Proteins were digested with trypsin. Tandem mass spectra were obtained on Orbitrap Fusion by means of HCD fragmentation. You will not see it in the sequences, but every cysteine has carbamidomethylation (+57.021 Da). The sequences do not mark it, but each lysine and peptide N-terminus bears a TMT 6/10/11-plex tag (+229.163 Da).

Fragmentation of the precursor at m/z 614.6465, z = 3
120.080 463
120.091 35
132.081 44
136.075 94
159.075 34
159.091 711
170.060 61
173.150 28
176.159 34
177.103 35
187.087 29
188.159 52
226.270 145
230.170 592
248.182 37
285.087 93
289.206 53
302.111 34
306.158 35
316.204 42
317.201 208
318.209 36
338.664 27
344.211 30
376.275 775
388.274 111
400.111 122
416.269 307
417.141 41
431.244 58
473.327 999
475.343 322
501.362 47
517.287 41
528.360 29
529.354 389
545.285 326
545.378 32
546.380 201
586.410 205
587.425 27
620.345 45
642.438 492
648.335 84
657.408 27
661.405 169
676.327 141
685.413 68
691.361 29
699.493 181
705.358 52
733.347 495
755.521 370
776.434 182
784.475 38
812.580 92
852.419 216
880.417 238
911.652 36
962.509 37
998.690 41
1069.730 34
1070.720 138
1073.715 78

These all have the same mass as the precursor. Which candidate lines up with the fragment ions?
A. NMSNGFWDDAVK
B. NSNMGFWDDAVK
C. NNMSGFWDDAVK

B, peptide NSNMGFWDDAVK.

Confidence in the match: 99%
Ion assignments: immonium F (120.080) | immonium W (159.091) | tag ion (230.170) | WD internal (302.111) | b1 (344.211) | y1 (376.275) | WDD internal (417.141) | b2 (431.244) | y2 (475.343) | a3 (517.287) | y3-NH3 (529.354) | b3 (545.285) | y3 (546.380) | a4 (648.335) | y4 (661.405) | b4 (676.327) | a5 (705.358) | b5 (733.347) | y5 (776.434) | a6 (852.419) | b6 (880.417) | y6 (962.509)